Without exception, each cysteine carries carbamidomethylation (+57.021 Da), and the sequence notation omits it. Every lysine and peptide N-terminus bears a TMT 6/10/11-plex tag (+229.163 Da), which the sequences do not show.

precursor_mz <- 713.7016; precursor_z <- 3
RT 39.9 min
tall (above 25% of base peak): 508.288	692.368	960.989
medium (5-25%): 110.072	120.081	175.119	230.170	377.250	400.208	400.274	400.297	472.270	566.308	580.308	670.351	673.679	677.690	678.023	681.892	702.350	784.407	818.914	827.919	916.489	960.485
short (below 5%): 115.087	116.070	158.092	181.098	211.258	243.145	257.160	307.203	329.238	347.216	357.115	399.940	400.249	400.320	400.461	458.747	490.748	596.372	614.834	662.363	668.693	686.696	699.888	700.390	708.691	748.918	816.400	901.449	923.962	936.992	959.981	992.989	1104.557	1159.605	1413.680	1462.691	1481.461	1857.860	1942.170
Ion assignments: 120.081 [immonium F], 158.092 [y1-NH3], 175.119 [y1], 230.170 [tag ion], 257.160 [y2-NH3], 307.203 [b3 2+], 329.238 [b1], 347.216 [b4-NH3 2+], 458.747 [y8-CH4SO 2+], 490.748 [y8 2+], 508.288 [y4], 580.308 [b8 2+], 596.372 [b3-NH3], 692.368 [precursor-CH4SO 3+], 702.350 [b10 2+], 816.400 [b12 2+], 916.489 [y8-CH4SO], 1159.605 [b8], 1462.691 [y13-CH4SO]
Proposed sequence: VQRPCTSTPM[Oxidation]IDSFVR (highly likely)
Modified residues: oxidation on M10 | Monoisotopic mass: 2138.0815 Da | Matched intensity: 51% | Cleavages seen: 6 of 15 | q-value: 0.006 | Species: Rattus norvegicus | Order not shown by the fragments: Q2-R3, P4-T8, P9-M10, I11-D12, S13-V15

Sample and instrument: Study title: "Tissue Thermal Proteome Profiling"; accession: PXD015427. Sample source (organism): Rattus norvegicus. The digestion used trypsin. Setup: Q Exactive, HCD.